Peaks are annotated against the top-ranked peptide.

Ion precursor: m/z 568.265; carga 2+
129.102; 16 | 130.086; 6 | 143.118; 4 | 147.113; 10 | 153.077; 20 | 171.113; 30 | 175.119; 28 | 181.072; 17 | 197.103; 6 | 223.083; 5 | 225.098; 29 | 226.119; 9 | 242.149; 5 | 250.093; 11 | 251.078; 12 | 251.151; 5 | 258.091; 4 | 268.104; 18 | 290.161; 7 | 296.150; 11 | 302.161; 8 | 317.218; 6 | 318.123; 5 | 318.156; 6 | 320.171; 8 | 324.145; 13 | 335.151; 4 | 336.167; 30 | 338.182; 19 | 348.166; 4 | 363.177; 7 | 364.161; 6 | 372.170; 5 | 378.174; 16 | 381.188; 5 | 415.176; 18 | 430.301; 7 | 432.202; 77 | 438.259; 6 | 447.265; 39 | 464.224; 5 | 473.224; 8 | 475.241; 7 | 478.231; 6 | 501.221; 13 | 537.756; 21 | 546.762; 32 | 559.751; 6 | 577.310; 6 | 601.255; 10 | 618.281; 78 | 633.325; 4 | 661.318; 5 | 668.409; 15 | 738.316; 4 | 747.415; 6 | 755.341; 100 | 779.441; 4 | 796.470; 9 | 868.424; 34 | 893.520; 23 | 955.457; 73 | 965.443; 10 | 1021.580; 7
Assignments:
153.077: a1
175.119: y1
181.072: b1
250.093: b2-H2O
251.151: int(IH)
258.091: int(PC(+57.02))
268.104: b2
296.150: int(HW-CO)
318.123: y2-NH3
320.171: int(SIH-H2O)
324.145: int(HW)
335.151: y2
338.182: int(SIH)
363.177: b3-H2O
378.174: y5++
381.188: b3
415.176: y3-NH3
432.202: y3
478.231: y7++
559.751: parent-NH3++
601.255: y4-NH3
618.281: y4
738.316: y5-NH3
755.341: y5
868.424: y6
955.457: y7
Candidate: (+43.01)-HSIHWPC(+57.02)R - 0.99
Modifications: carbamylation on the N-terminus and carbamidomethylation on C7 | Elemental formula: C49H70N18O12S | Matched intensity: 58% | Backbone bonds with an ion: 7 of 7 | Stretches of unproven order: none

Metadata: The sample material stems from Homo sapiens. The sample was digested using trypsin. The peptide ions were fragmented by HCD.